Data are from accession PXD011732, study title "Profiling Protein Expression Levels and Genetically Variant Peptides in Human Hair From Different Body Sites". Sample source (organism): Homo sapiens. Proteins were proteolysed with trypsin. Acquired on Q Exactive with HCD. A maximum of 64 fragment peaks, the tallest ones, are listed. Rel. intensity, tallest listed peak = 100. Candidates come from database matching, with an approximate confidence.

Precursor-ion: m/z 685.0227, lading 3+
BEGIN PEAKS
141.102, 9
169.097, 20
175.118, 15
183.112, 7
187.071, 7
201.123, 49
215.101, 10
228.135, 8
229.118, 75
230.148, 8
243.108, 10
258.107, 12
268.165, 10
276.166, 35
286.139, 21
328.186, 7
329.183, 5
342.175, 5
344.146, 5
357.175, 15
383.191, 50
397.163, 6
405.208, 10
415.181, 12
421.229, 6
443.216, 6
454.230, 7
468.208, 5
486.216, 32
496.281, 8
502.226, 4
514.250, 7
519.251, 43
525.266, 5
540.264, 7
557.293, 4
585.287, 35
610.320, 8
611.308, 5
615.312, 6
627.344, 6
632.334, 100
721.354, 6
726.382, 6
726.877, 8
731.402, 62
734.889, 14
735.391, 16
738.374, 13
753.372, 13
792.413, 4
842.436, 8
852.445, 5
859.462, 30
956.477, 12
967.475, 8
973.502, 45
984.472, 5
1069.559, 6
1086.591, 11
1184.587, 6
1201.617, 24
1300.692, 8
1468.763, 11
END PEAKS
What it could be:
- VEVDAAPAVDLNQVLNETR, 99%
Molecular formula: C87H145N25O32
Calculated mass: 2052.0487 Da
Precursor mass error: -1.2 ppm
Share of listed intensity explained: 87%
Bond coverage: 16 of 18
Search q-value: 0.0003
Observed mass: 2052.046 Da
Specificity: one end was not made by the enzyme
Residues the ladder does not order: V1-E2, P7-A8
Ions assigned: [(175.12, "y1"), (276.17, "y2"), (405.21, "y3"), (519.25, "y4"), (632.33, "y5"), (731.40, "y6"), (859.46, "y7"), (973.50, "y8"), (1086.59, "y9"), (1201.62, "y10"), (1300.69, "y11"), (1468.76, "y13"), (734.89, "y13 2+"), (229.12, "b2"), (328.19, "b3"), (443.22, "b4"), (514.25, "b5"), (585.29, "b6"), (753.37, "b8"), (852.45, "b9"), (967.48, "b10"), (502.23, "y4-NH3"), (615.31, "y5-NH3"), (842.44, "y7-NH3"), (421.23, "y7-H2O 2+"), (956.48, "y8-NH3"), (1069.56, "y9-NH3"), (1184.59, "y10-NH3"), (726.38, "y13-NH3 2+"), (201.12, "a2"), (557.29, "a6"), (141.10, "int. AP-CO"), (169.10, "int. AP"), (187.07, "int. DA"), (215.10, "int. VD"), (228.14, "int. LN"), (243.11, "int. NQ"), (258.11, "int. DAA"), (268.17, "int. PAV"), (286.14, "int. VDA"), (342.18, "int. NQV"), (344.15, "int. EVD"), (357.18, "int. LNE"), (383.19, "int. PAVD"), (415.18, "int. EVDA"), (610.32, "int. PAVDLN"), (726.88, "y13-NH3 2+ M+1"), (735.39, "y13 2+ M+1")]